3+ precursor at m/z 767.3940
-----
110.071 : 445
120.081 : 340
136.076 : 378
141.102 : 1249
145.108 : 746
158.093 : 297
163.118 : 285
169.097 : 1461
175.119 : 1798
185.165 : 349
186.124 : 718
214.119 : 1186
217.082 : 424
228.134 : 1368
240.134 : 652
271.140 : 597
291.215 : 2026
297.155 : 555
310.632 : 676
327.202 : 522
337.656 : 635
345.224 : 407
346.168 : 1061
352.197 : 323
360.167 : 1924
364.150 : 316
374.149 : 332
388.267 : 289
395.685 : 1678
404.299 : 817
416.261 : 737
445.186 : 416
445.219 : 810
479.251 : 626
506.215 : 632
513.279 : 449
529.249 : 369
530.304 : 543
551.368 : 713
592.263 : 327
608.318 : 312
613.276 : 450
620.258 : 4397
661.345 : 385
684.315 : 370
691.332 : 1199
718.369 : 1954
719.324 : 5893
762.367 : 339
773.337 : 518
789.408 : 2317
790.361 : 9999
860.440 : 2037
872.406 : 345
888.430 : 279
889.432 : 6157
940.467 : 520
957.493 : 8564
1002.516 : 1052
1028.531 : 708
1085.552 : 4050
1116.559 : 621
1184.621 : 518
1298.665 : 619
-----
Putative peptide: [+144.1021]-SNC[+57.0215]NVAVINVGAPAAGMNAAVR 99%
Formula: C92[13C]3H162N31[15N]O30S2
Monoisotopic mass: 2299.1647 Da
Precursor error: -2.0 ppm
Intensity explained: 82%
Bonds covered: 18 of 21
From protein: ATP-dependent 6-phosphofructokinase, platelet type (Pfkp, Q9WUA3)
Taxon: Mus musculus
Order taken from the database: S1-C3, A20-V21
Peaks accounted for:
* 141.102 = int AP-CO
* 145.108 = tag ion
* 158.093 = y1-NH3+
* 169.097 = int AP
* 175.119 = y1+
* 186.124 = int NV-CO
* 214.119 = int NV
* 228.134 = int IN
* 240.134 = int APA
* 271.140 = int NVG
* 297.155 = int GAPA
* 327.202 = int VIN
* 345.224 = y3+
* 374.149 = int C[+57.0215]NV
* 416.261 = y4+
* 445.186 = int C[+57.0215]NVA
* 479.251 = y10++
* 506.215 = b3+
* 513.279 = y5-NH3+
* 530.304 = y5+
* 592.263 = a4+
* 620.258 = b4+
* 661.345 = y6+
* 691.332 = a5+
* 718.369 = y7+
* 719.324 = b5+
* 762.367 = a6+
* 773.337 = b6-NH3+
* 789.408 = y8+
* 790.361 = b6+
* 860.440 = y9+
* 872.406 = b7-NH3+
* 889.432 = b7+
* 940.467 = y10-NH3+
* 957.493 = y10+
* 1002.516 = b8+
* 1028.531 = y11+
* 1085.552 = y12+
* 1116.559 = b9+
* 1184.621 = y13+
* 1298.665 = y14+

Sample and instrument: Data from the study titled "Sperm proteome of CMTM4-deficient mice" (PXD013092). Organism(s): Mus musculus. Sample conditions: material: sperm; itraq mix: Cmtm4 knockout and wild type. Enzyme used for proteolysis: trypsin. The instrument was Q Exactive.